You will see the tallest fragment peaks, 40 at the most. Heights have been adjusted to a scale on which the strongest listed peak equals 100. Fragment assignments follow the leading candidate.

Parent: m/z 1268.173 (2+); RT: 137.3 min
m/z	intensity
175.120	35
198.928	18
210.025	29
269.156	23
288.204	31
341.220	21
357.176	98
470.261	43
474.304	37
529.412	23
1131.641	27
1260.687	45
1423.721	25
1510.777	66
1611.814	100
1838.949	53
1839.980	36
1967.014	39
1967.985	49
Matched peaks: {"175.120": "y1 +R", "288.204": "y2 +L", "474.304": "y4 +SV", "1131.641": "y10", "1260.687": "y11 +E", "1510.777": "y13 +SY", "1611.814": "y14 +T", "1838.949": "y16 +NL", "1967.014": "y17 +Q", "357.176": "b3 +VEQ", "470.261": "b4 +L", "341.220": "internal QLV"}
Possible identities:
- VEQLVQNLTSYEQVESTLSVLR | very strong, 99%
Modifications: none; Monoisotopic mass: 2534.3228 Da; Cleavages seen: 11 of 21; Species: Leishmania tarentolae; Precursor neutral mass: 2534.331 Da; Residues whose order the peaks leave open: V1-Q3, N7-L8, S10-Y11, Q13-L18, S19-V20

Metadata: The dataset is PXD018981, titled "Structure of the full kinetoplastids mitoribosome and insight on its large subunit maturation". The study covers Leishmania tarentolae and Trypanosoma cruzi cruzi. Protein digestion was performed with trypsin. Measurements were performed with Q Exactive as the instrument.